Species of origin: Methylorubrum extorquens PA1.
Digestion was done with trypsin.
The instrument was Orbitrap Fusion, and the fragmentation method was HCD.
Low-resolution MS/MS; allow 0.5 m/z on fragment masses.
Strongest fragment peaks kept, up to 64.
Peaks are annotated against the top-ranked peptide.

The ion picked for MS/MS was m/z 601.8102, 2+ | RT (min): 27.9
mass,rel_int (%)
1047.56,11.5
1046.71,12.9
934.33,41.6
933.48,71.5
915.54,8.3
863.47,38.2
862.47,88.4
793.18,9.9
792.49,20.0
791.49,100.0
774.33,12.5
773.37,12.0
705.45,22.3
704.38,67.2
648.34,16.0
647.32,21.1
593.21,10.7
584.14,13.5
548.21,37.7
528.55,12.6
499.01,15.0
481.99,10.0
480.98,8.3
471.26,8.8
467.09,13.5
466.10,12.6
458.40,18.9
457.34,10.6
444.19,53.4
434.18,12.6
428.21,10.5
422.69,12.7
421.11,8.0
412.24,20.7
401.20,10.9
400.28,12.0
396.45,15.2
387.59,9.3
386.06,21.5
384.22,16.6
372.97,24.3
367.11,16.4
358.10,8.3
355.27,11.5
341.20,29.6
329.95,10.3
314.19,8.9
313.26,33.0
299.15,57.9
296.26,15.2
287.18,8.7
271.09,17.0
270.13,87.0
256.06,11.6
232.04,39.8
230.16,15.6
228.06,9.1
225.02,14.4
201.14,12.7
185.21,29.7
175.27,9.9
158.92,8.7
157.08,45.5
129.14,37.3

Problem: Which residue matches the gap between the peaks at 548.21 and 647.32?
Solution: The spacing of 99.11 matches valine (V), whose residue mass is 99.07.

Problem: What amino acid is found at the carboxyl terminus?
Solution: That is arginine (R).

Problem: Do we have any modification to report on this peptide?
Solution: None.

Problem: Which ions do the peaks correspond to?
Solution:
232.04,y2
434.18,y4
548.21,y5
647.32,y6
704.38,y7
791.49,y8
862.47,y9
933.48,y10
157.08,b2
270.13,b3
341.20,b4
412.24,b5
773.37,y8-H2O
774.33,y8-NH3
129.14,a2
313.26,a4
384.22,a5
471.26,a6
705.45,y7 iso1
792.49,y8 iso1
863.47,y9 iso1
934.33,y10 iso1

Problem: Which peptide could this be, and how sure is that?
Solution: GVIAASGVNSDGR, very strong

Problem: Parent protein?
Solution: Putative fatty acid synthase multidomain protein (RkpA-like wcbR-like) (TK0001_4078, A0A2N9ATX9), residues 284 to 296 (other genes whose proteins hold it: 1).